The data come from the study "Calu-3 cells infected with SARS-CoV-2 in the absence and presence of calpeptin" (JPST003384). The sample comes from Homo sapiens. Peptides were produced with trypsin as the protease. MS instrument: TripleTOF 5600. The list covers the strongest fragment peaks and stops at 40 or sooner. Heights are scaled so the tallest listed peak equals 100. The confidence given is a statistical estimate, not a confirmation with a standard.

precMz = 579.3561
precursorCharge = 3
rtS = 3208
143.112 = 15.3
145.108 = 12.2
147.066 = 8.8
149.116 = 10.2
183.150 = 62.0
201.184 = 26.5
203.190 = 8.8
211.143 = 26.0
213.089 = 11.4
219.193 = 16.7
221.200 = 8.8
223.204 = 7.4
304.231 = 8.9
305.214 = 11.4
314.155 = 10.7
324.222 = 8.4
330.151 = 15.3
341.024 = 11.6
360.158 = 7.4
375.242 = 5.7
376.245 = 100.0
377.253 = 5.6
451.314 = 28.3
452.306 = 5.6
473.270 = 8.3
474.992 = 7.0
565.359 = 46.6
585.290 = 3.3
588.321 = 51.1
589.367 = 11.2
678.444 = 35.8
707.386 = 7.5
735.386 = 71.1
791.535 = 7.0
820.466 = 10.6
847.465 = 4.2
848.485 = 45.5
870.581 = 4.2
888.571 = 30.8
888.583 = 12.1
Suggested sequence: (+304.21)-APDFLPLLNK(+304.21) (0.99)
Modified residues: an iTRAQ 8-plex tag on the N-terminus and an iTRAQ 8-plex tag on K10 | Formula: C68[13C]14H134N18[15N]2O20 | Share of listed intensity explained: 63% | Cleavages seen: 8 of 9 | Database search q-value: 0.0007 | Protein's organism: Homo sapiens
Marked peaks: [(183.150, "int. LP-CO"), (211.143, "int. LP"), (305.214, "cleaved tag"), (376.245, "b1"), (451.314, "y1"), (565.359, "y2"), (588.321, "b3"), (678.444, "y3"), (735.386, "b4"), (791.535, "y4"), (848.485, "b5"), (888.583, "y5")]